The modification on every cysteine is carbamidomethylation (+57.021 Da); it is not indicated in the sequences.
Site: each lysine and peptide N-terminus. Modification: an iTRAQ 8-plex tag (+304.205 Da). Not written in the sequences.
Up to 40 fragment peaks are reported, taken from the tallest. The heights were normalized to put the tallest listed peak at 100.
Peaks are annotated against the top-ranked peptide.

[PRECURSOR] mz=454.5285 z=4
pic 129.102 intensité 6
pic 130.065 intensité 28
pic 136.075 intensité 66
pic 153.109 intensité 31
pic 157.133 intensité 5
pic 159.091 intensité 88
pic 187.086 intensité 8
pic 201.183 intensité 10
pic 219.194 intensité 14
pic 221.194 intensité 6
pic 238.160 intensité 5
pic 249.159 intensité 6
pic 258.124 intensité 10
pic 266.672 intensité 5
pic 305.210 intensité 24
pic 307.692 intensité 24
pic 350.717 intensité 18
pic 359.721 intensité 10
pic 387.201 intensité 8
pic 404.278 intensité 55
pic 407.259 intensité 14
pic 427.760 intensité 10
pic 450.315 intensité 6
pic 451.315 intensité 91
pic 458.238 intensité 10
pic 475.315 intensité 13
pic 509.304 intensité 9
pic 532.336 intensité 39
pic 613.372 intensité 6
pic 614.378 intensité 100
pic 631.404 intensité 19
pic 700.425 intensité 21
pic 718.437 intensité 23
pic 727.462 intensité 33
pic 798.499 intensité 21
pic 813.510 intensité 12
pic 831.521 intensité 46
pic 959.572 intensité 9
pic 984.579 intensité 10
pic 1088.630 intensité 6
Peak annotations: 451.315 = y1; 614.378 = y2; 307.692 = y2^2; 727.462 = y3; 798.499 = y4; 984.579 = y5; 404.278 = b1; 475.315 = b2; 532.336 = b3; 631.404 = b4; 718.437 = b5; 831.521 = b6; 1088.630 = b8; 700.425 = b5-H2O; 813.510 = b6-H2O; 258.124 = int. WA; 387.201 = int. SLW; 458.238 = int. SLWA; 136.075 = Y immonium; 159.091 = W immonium; 305.210 = whole tag
First choice: VAGVSLWALYK - 0.99
Formula: C73[13C]14H139N19[15N]2O20
Precursor error: -3.7 ppm
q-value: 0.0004
Protein match: 40S ribosomal protein S23 (PTTT1_LOCUS29225, A0A8J9S7H6)
Position in protein: 125-135
Precursor neutral mass: 1814.085 Da

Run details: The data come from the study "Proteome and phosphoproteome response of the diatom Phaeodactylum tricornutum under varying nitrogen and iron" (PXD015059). Taxonomy: Phaeodactylum tricornutum. Conditions of this sample: material: cells. The proteins had been digested by trypsin. Acquired on LTQ Orbitrap Velos.